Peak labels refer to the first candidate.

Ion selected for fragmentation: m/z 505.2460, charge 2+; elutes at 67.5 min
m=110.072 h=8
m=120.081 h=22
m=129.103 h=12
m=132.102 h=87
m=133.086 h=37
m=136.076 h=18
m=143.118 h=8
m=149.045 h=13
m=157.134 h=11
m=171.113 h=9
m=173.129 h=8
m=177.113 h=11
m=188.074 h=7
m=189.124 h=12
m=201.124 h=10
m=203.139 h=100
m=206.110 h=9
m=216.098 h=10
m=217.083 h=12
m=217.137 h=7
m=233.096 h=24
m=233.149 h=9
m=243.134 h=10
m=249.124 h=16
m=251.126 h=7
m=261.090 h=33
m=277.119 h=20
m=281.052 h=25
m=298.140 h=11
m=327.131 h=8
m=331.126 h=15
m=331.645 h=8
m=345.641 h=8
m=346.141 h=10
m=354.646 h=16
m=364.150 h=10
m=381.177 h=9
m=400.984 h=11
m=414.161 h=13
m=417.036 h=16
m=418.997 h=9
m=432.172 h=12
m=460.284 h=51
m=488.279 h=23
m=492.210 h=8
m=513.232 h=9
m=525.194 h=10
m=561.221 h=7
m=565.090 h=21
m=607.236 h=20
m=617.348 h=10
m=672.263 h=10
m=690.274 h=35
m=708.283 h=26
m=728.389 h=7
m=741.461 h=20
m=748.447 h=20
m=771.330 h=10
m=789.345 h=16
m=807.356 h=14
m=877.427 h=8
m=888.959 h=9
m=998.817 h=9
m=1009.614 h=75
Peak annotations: 120.081 (immonium F); 132.102 (y1); 203.139 (y2); 249.124 (a2); 277.119 (b2); 331.126 (int(SQD)); 346.141 (b3-18); 364.150 (b3); 432.172 (int(SQDT)); 492.210 (b4); 607.236 (b5); 690.274 (b6-18); 708.283 (b6); 789.345 (b7-18); 807.356 (b7)
Peptide call: FESQDTVAL - 99%
Modifications: none
Chemical formula: C44H68N10O17
Share of listed intensity explained: 36%
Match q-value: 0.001
From protein: DNA-dependent protein kinase catalytic subunit (PRKDC, P78527)
Location: 1001-1009
Protein's organism: Homo sapiens
Measured neutral mass: 1008.477 Da
Order not fixed by the main ion series: F1-E2

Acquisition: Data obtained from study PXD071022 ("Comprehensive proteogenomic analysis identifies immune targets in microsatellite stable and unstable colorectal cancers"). Species: Homo sapiens. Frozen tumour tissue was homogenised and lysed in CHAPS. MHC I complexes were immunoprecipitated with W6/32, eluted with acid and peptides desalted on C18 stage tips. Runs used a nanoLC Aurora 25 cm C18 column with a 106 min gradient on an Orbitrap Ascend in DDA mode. The sample: material: primary tumor tissue (colon); clinical group: colorectal adenocarcinoma; extract: HLA class I peptides (W6/32 immunoprecipitation). No protease was added before measurement. Measurements were performed with Orbitrap Ascend as the instrument.